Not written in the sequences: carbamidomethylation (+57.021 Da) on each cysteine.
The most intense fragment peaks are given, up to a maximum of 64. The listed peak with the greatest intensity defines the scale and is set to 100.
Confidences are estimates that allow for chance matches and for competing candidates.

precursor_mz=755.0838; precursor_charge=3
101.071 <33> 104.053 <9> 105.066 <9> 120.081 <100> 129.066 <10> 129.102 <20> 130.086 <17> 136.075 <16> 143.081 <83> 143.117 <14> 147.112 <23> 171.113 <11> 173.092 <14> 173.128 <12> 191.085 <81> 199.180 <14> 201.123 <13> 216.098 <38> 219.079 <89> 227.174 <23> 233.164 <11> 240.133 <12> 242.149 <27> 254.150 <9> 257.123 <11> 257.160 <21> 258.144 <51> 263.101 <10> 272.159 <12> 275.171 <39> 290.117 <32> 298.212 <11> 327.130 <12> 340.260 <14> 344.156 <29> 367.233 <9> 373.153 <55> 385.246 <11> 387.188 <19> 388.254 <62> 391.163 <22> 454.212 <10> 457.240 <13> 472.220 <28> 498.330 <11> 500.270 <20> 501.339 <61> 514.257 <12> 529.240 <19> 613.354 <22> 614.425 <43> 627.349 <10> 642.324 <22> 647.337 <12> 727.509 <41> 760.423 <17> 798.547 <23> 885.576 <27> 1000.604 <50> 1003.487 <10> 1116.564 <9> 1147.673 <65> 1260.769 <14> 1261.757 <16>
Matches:
  SMATVGLSQQLFDSALLLLQK - very strong
Mods: none
Formula: C101H171N25O31S
Calculated mass: 2262.2294 Da
Cleavages seen: 14 of 20
Organism: Homo sapiens
Order not fixed by the main ion series: S1-M2, V5-Q10
Annotated peaks: imm Q (101.071), imm M (104.053), imm F (120.081), y1-H2O (129.102), y1-NH3 (130.086), GL-CO internal (143.117), y1 (147.112), GL internal (171.113), AT internal (173.092), TV-CO internal (173.128), a2 (191.085), LL-CO internal (199.180), TV internal (201.123), SQ internal (216.098), b2 (219.079), LL internal (227.174), QL internal (242.149), ATV-H2O internal (254.150), QQ internal (257.123), y2-H2O (257.160), y2-NH3 (258.144), FD internal (263.101), ATV internal (272.159), y2 (275.171), b3 (290.117), ALL internal (298.212), LLL internal (340.260), SQQ internal (344.156), b4-H2O (373.153), SALL internal (385.246), DSAL internal (387.188), y3 (388.254), b4 (391.163), LSQQ internal (457.240), b5-H2O (472.220), y4 (501.339), b6-H2O (529.240), y5 (614.425), b7-H2O (642.324), y6 (727.509), y7 (798.547), y8 (885.576), y9 (1000.604), b10 (1003.487), b11 (1116.564), y10 (1147.673), y11 (1260.769)

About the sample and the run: Species listed for the study: Mycobacterium tuberculosis and Homo sapiens. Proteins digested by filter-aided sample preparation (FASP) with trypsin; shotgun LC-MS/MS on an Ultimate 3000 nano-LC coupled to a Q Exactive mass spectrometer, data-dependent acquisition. Proteins were proteolysed with trypsin. The instrument in this experiment was Q Exactive; ions were fragmented by HCD.